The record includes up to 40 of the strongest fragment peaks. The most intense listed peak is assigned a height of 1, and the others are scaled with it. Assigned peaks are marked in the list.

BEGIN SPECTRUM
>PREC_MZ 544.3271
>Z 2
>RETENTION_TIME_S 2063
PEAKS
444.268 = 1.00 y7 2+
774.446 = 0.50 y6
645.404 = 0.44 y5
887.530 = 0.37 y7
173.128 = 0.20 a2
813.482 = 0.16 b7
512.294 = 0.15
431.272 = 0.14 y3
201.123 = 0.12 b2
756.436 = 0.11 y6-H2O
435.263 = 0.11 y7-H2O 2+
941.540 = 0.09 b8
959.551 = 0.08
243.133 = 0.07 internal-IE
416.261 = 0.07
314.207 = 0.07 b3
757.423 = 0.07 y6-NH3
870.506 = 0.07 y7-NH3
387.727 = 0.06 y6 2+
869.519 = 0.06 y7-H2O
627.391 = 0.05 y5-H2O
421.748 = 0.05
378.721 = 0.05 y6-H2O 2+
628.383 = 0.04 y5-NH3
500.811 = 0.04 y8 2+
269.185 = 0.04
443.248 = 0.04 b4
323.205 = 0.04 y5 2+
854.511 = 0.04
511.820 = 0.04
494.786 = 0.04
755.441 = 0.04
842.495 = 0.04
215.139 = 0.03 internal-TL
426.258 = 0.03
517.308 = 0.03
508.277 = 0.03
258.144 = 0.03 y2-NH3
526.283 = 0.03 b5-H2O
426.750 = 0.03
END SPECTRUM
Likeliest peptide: SIIETLRQK, near certain, 99%
Mods: none; Theoretical neutral mass: 1086.6397 Da; Matched intensity: 85%; Cleavages seen: 7 of 8; Protein match: Heat shock protein HSP 90-alpha (HSP90AA1, P07900); Location: 641-649; Organism: Homo sapiens; Neutral mass: 1086.640 Da

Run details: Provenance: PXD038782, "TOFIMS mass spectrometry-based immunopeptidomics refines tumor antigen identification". Sample: Homo sapiens. No protease was added before measurement. Fragmentation type: CID.